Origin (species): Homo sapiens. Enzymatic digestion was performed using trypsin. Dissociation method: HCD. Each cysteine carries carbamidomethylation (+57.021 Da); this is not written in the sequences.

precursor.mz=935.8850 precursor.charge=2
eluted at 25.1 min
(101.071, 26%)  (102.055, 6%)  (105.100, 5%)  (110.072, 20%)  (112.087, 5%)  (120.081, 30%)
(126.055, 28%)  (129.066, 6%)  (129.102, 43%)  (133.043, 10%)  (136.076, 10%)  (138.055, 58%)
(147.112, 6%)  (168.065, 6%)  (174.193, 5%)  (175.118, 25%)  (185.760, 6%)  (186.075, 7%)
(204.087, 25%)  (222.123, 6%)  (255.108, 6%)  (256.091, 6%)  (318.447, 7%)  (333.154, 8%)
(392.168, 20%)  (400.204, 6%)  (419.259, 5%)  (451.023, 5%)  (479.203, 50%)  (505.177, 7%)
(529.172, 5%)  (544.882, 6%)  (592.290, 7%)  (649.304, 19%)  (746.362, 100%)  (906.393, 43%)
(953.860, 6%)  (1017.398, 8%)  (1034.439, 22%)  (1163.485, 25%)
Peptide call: FGQSCQEQCPGISGCR - very high, 99%
Chemical formula: C73H115N25O27S3
Intensity explained: 57%
Cleavages seen: 10 of 15
Protein match: Tyrosine-protein kinase receptor Tie-1 (TIE1, P35590)
Position in protein: 264-279
Peaks accounted for:
(101.071, 26%) [imm(Q)]  (102.055, 6%) [imm(E)]  (105.100, 5%) [none]  (110.072, 20%) [none]  (112.087, 5%) [imm(R-NH3)]  (120.081, 30%) [imm(F)]
(126.055, 28%) [none]  (129.066, 6%) [none]  (129.102, 43%) [none]  (133.043, 10%) [imm(C(cam))]  (136.076, 10%) [none]  (138.055, 58%) [none]
(147.112, 6%) [none]  (168.065, 6%) [none]  (174.193, 5%) [none]  (175.118, 25%) [y1]  (185.760, 6%) [none]  (186.075, 7%) [none]
(204.087, 25%) [none]  (222.123, 6%) [none]  (255.108, 6%) [none]  (256.091, 6%) [none]  (318.447, 7%) [none]  (333.154, 8%) [b3]
(392.168, 20%) [y3]  (400.204, 6%) [none]  (419.259, 5%) [none]  (451.023, 5%) [none]  (479.203, 50%) [y4]  (505.177, 7%) [none]
(529.172, 5%) [none]  (544.882, 6%) [none]  (592.290, 7%) [y5]  (649.304, 19%) [y6]  (746.362, 100%) [y7]  (906.393, 43%) [y8]
(953.860, 6%) [none]  (1017.398, 8%) [none]  (1034.439, 22%) [y9]  (1163.485, 25%) [y10]